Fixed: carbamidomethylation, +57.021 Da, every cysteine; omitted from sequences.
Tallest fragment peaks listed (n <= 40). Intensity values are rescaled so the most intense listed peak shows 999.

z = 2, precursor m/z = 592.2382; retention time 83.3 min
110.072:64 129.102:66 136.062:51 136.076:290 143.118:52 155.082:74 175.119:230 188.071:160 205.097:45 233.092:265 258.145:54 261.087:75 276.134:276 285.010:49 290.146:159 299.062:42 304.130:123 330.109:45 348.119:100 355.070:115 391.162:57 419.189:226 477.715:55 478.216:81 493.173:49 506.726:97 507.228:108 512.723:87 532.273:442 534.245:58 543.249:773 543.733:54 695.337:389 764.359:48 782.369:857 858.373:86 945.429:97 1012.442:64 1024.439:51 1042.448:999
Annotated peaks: 175.119 y1 | 290.146 y2 | 419.189 y3 | 532.273 y4 | 695.337 y5 | 782.369 y6 | 945.429 y7 | 764.359 y6-H2O | 304.130 b3-H3PO4 | 391.162 b4-H3PO4 | 543.249 prec-H3PO4^2 | 136.076 imm Y
Peptide matches:
#1 AS[Phospho]YSYLEDR 99%
Formula: C48H71N12O21P
Monoisotopic mass: 1182.4594 Da
Share of listed intensity explained: 53%
Bonds covered: 7 of 8
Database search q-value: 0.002
Protein match: Protein phosphatase 1 regulatory subunit 12A (Ppp1r12a, Q9DBR7)
Residues: 908-916
Observed mass: 1182.462 Da
Peptide ends: one end was not made by the enzyme
Order not fixed by the main ion series: A1-S2

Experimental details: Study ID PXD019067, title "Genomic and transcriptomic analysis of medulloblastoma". Sampled organism(s): Mus musculus. Sample conditions: material: cerebellar neural progenitor cells (primary culture); extract: phosphopeptides. The sample was digested using trypsin. Source instrument: LTQ Orbitrap Elite.